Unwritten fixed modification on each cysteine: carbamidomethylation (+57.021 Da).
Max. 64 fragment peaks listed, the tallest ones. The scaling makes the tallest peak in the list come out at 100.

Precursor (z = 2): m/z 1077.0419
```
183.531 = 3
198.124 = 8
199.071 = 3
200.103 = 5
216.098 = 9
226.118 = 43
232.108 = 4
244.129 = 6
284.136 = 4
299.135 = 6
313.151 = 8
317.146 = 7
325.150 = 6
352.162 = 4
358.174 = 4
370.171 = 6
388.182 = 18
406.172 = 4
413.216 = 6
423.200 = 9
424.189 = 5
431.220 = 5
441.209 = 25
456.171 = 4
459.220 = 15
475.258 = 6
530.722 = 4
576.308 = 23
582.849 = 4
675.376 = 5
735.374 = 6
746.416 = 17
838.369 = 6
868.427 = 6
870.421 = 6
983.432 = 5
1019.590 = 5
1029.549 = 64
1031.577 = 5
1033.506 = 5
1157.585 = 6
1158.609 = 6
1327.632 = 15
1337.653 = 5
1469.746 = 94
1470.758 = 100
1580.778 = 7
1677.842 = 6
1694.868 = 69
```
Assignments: 475.258 (y4) | 576.308 (y5 +T) | 675.376 (y6 +V) | 746.416 (y7 +A) | 1029.549 (y9 +PW) | 1157.585 (y11 +GA) | 1469.746 (y15) | 735.374 (y15++) | 1694.868 (y17 +PQ) | 317.146 (b3 +TSQ) | 388.182 (b4 +A) | 459.220 (b5 +A) | 1580.778 (y16-NH3) | 1677.842 (y17-NH3) | 299.135 (b3-H2O) | 370.171 (b4-H2O) | 441.209 (b5-H2O) | 198.124 (internal PQ-CO) | 200.103 (internal QA) | 216.098 (internal SQ) | 226.118 (internal PQ) | 284.136 (internal PW) | 313.151 (internal PGGT) | 358.174 (internal SQAA) | 1470.758 (y15 isotope)
Best hit: TSQAAPQPGGTGAPWAVTTAQR, probability 0.90
Modified residues: none; Elemental formula: C92H145N29O31; Theoretical neutral mass: 2152.0661 Da; Matched intensity: 81%; Bonds covered: 10 of 21; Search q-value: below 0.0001; From protein: Uncharacterized protein (LMXM_28_2610, E9B084); Protein positions: 259-280; Species: Leishmania mexicana; Residues the ladder does not order: T1-Q3, P6-Q7, P8-T11, G12-A13, P14-W15, T19-R22

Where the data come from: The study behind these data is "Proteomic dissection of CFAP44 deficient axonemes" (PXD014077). The origin of the sample is Leishmania mexicana MHOM/GT/2001/U1103. Promastigotes extracted with 1% octylglucoside, then 1M NaCl; flagellar skeletons purified by sucrose gradient centrifugation; FASP tryptic digestion; LC-MS/MS on Q Exactive; label-free quantitation (SINQ). Sample conditions: strain: MHOM/GT/2001/U1103 Cas9 T7; material: flagellar skeletons (axonemes) of promastigotes; genotype: parental (Cas9 T7); extract: detergent- and salt-insoluble flagellar skeleton fraction. Peptides were produced with trypsin as the protease. Spectra from Q Exactive, fragmentation method HCD.